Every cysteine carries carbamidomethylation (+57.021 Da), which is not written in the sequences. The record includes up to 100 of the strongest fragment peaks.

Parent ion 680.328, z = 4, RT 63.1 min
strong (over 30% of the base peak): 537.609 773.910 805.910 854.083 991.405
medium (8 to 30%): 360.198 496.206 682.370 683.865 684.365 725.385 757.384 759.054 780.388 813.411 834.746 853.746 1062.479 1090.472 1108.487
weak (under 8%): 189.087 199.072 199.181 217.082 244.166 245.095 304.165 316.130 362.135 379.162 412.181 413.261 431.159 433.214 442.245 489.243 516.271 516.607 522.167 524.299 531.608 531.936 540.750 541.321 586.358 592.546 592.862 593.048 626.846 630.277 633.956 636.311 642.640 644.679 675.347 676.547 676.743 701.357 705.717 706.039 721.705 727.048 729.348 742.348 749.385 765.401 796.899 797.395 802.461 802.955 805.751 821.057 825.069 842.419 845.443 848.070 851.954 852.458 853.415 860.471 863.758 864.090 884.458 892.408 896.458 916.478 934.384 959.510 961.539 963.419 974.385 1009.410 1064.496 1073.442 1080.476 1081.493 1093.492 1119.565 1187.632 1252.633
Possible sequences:
- ESYCQRQGVPM(ox)NSLRFLFEGQR - firm
PTMs: oxidation on M11
Monoisotopic mass: 2717.2802 Da
Matched intensity: 63%
From protein: Small ubiquitin-related modifier 1 (SUMO1, P63165)
Protein positions: 49-70
Organism: Homo sapiens
Neutral mass: 2717.283 Da
Order not fixed by the main ion series: R6-G8, S13-R15, G20-R22
What each peak is:
ion	m/z
a2	189.087
b2-H2O	199.072
b2	217.082
int PM(ox)	245.095
y3	360.198
b3-H2O	362.135
y4	489.243
b8-H2O++	496.206
b4-H2O	522.167
y13+++	537.609
y10++	626.846
y5	636.311
y11-NH3++	675.347
y11++	683.865
y17+++	684.365
y12-CH4SO++	725.385
y18+++	727.048
y6	749.385
y12++	757.384
y13-CH4SO++	773.910
y19+++	780.388
y13-H2O++	796.899
y13-NH3++	797.395
y13++	805.910
y20+++	834.746
y21+++	863.758
y21+++ isotope	864.090
y7	896.458
b7-H2O	934.384
b8-H2O	991.405
b8	1009.410
b9-H2O	1090.472
b9	1108.487

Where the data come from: Sample origin: Homo sapiens. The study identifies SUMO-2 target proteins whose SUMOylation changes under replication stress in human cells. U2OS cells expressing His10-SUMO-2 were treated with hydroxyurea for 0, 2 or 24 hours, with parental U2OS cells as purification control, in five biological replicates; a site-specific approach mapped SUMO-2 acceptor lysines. The sample: strain: U2OS; treatment: hydroxyurea; time: 2 h; extract: His10-SUMO-2 conjugate purification (denaturing). Proteolytic enzyme: trypsin. Tandem mass spectra were obtained by HCD.